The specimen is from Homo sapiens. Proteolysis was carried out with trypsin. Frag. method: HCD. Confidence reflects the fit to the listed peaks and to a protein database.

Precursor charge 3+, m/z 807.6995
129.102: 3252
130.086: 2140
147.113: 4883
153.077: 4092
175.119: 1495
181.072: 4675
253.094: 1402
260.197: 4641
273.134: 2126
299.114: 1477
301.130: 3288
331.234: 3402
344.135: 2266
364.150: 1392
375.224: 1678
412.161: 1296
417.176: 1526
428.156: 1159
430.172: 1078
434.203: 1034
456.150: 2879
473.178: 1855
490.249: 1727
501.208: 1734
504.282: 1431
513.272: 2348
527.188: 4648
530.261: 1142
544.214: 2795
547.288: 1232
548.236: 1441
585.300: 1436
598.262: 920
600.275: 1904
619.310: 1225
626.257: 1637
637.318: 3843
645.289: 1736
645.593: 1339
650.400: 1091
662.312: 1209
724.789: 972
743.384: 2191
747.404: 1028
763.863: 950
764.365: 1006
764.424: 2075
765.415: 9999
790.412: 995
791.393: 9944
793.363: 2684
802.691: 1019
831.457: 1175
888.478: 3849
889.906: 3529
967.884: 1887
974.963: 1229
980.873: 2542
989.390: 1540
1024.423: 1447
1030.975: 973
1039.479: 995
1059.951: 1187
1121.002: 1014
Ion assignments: y1 +K = 147.113, y2 +L = 260.197, y3 +A = 331.234, y8 = 831.457, y9 +G = 888.478, y10(2+) +H = 513.272, y12(2+) +SG = 585.300, y16(2+) = 763.863, y18(2+) +HD = 889.906, y20(2+) +AV = 974.963, y21(2+) +E = 1039.479, y22(2+) +Y = 1121.002, b1 +[Carbamyl]-H = 181.072, b2 +Y = 344.135, b3 +E = 473.178, b4 +A = 544.214, b19(2+) = 989.390, y1-H2O = 129.102, y1-NH3 = 130.086, y21-NH3(2+) = 1030.975, b19-NH3(2+) = 980.873, a1 = 153.077, internal-YEA = 364.150, y16(2+) 13C = 764.365
Peptide: [Carbamyl]-HYEAVHDAGNDSGHGGESNLALK
Assignment confidence: 0.99
Modifications: carbamylation on the N-terminus; Calculated mass: 2420.0741 Da; Mass error: +1.0 ppm; Intensity explained: 41%; Bonds covered: 14 of 22; Source protein: Early endosome antigen 1 (EEA1, Q15075); Organism: Homo sapiens; Observed mass: 2420.077 Da; Order taken from the database: H6-D7, A8-D11, S12-G13, G16-N19